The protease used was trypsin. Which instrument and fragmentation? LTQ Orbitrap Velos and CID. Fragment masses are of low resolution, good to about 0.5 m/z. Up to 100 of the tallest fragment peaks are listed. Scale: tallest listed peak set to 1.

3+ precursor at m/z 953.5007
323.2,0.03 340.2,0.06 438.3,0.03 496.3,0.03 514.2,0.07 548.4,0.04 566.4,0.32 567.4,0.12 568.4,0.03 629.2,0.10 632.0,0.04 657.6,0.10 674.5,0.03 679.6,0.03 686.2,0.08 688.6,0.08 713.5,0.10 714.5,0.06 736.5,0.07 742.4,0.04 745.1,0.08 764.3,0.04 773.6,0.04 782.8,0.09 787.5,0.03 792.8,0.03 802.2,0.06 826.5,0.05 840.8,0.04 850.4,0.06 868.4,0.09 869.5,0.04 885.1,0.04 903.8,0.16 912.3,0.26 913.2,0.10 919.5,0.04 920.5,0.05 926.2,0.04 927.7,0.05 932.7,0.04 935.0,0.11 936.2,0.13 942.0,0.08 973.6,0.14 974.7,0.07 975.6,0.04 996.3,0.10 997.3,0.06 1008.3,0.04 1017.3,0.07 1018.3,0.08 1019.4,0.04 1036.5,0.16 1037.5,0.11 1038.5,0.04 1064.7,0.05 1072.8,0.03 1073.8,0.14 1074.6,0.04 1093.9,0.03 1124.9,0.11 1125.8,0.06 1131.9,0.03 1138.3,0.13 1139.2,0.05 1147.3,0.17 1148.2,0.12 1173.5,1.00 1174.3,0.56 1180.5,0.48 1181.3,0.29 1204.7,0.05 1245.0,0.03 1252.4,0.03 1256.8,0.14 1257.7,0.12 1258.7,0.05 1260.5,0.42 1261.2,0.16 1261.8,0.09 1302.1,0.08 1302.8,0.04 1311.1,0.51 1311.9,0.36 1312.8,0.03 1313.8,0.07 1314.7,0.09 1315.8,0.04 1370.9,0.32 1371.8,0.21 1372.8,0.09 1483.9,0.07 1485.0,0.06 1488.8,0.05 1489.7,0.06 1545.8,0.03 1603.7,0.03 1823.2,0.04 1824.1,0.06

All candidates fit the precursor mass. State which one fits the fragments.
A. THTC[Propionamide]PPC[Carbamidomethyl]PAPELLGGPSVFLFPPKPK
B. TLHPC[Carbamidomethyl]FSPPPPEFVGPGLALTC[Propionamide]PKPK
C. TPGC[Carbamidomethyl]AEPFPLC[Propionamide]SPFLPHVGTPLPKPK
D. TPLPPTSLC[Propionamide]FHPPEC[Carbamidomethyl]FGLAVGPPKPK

Pick A, THTC[Propionamide]PPC[Carbamidomethyl]PAPELLGGPSVFLFPPKPK. Matched ions (b and y): 35 for A, 5 for B, 9 for C and 2 for D.

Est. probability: 0.90
Annotated peaks: [(340.2, "b3+"), (496.3, "b4-H2O+"), (514.2, "b4+"), (548.4, "y5-H2O+"), (566.4, "y5+"), (629.2, "y11++"), (657.6, "y12++"), (686.2, "y13++"), (713.5, "y6+"), (714.5, "y6+ 13C"), (742.4, "y14++"), (773.6, "b14++"), (782.8, "y22+++"), (826.5, "y7+"), (868.4, "b7+"), (869.5, "b7+ 13C"), (912.3, "y17++"), (973.6, "y8+"), (974.7, "y8+ 13C"), (996.3, "y19++"), (1036.5, "b9+"), (1037.5, "b9+ 13C"), (1072.8, "y9+"), (1073.8, "b20++"), (1124.9, "y21++"), (1138.3, "b21-H2O++"), (1147.3, "b21++"), (1173.5, "y22++"), (1256.8, "y11+"), (1257.7, "y11+ 13C"), (1260.5, "y23++"), (1311.1, "y24++"), (1313.8, "y12+"), (1370.9, "y13+"), (1371.8, "y13+ 13C"), (1483.9, "y14+"), (1485.0, "y14+ 13C"), (1488.8, "b13+"), (1489.7, "b13+ 13C"), (1545.8, "b14+")]